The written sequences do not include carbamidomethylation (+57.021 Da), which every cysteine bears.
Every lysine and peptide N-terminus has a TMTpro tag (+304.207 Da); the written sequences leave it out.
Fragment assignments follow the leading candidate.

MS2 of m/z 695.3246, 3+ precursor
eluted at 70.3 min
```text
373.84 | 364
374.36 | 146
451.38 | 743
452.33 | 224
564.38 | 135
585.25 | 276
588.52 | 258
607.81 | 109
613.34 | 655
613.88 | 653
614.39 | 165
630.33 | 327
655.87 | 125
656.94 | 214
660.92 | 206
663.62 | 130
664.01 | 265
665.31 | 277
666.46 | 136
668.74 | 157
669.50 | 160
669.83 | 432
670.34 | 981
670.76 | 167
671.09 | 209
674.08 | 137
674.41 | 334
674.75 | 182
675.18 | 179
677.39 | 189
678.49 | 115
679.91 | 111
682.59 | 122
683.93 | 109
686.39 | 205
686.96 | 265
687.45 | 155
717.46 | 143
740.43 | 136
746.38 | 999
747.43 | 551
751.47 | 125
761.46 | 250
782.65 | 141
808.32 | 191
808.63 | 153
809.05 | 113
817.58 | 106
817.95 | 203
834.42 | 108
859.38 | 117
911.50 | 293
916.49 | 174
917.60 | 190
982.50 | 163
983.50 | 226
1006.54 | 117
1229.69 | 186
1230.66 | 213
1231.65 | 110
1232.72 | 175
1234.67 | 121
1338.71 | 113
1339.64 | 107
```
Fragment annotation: y6 = 746.38, y6^2 = 373.84, y7 +L = 859.38, y8 +G = 916.49, b3 +ECA = 665.31, b6 +PGY = 982.50, b8^2 +WG = 613.34, b9 +L = 1338.71, b9^2 = 669.83, b3 13C = 666.46, y6 13C = 747.43, b9 13C = 1339.64
Suggested sequence: ECAPGYWGLPEQGCR
Estimated probability: 90%
Could also be: none
Modifications: only the fixed ones | Error: -2.7 ppm | Bonds covered: 5 of 14 | From protein: Laminin subunit alpha-5 (LAMA5, O15230) | Position in protein: 2101-2115 | Precursor neutral mass: 2082.952 Da | Order not fixed by the main ion series: E1-A3, P4-Y6, P10-R15

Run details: Biological source: Homo sapiens. Experimental condition: material: cultured cells; extract: OOPS interface (RNA-bound proteins); mixed conditions: mesothelioma patient-derived cell lines 7T, 8T, 13T and healthy primary control cells. The sample was digested using trypsin. Fragmentation: CID; instrument: Orbitrap Fusion Lumos. MS2 resolution: low (0.5 m/z tolerance).